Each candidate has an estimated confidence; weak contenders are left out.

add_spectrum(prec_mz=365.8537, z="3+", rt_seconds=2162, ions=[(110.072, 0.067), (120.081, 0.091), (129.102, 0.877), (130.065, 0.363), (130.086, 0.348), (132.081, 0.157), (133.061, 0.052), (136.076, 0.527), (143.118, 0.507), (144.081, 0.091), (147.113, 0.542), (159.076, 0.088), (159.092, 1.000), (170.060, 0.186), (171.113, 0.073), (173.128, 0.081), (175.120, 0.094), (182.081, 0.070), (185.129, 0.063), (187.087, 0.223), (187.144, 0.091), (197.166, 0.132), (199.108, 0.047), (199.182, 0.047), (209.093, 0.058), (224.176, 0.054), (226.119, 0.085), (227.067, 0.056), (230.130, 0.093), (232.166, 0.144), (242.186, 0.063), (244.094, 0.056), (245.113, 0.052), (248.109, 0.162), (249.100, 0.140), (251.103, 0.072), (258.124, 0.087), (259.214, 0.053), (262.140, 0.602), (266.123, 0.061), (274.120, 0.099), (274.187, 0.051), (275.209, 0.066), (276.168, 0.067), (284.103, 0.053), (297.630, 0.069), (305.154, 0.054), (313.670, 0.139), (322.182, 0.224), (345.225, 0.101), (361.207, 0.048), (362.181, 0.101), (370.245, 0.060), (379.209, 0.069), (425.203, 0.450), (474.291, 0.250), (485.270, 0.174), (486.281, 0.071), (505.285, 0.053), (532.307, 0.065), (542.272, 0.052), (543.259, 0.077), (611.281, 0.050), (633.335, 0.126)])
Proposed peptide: KIQDWYDK, probability 99%
Modifications: none
Molecular formula: C51H74N12O15
Share of listed intensity explained: 48%
Backbone bonds with an ion: 6 of 7
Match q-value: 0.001
From protein: Keratin, type I cytoskeletal 9 (KRT9, P35527)
Residues: 184-191
Neutral mass: 1094.539 Da
Specificity: one end was not made by the enzyme
Interpreted peaks: {"y1": 147.113, "y2": 262.140, "y3": 425.203, "y4": 611.281, "b2": 242.186, "b3": 370.245, "b4": 485.270, "y1-H2O": 129.102, "y1-NH3": 130.086, "y2-NH3": 245.113, "y4-NH3^2": 297.630, "b2-H2O": 224.176, "int IQDW": 543.259, "imm. Y": 136.076, "imm. W": 159.092}

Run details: The sample originates from Homo sapiens. Proteolysis was carried out with trypsin. Instrument: Orbitrap Exploris 480 (fragmentation by HCD).